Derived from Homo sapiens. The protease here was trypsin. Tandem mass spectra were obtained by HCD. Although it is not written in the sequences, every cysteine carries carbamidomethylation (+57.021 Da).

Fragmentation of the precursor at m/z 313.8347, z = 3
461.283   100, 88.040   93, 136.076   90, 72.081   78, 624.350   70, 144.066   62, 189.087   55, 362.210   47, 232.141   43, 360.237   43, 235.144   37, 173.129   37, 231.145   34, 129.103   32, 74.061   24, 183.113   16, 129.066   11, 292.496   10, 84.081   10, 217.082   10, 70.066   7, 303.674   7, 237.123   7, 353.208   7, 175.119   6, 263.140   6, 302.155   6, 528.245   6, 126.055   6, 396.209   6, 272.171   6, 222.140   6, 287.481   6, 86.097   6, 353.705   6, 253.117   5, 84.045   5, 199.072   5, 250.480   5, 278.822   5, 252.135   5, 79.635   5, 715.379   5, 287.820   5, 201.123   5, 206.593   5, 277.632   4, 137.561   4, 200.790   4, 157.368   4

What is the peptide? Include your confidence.
DTVYTKGR
Chance of being right: 0.99
Alternatives: none close

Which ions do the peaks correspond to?
72.081 = V immonium | 74.061 = T immonium | 84.081 = K-17 immonium | 88.040 = a1 | 136.076 = Y immonium | 173.129 = internal-TV-28 | 175.119 = y1 | 183.113 = internal-TV-18 | 189.087 = a2 | 199.072 = b2-18 | 201.123 = internal-TV | 217.082 = b2 | 222.140 = y4-18^2 | 231.145 = y4^2 | 232.141 = y2 | 235.144 = internal-VY-28 | 263.140 = internal-VY | 303.674 = y5-18^2 | 353.208 = y6-18^2 | 360.237 = y3 | 362.210 = y6^2 | 461.283 = y4 | 624.350 = y5

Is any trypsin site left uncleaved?
Missed after K6; count 1.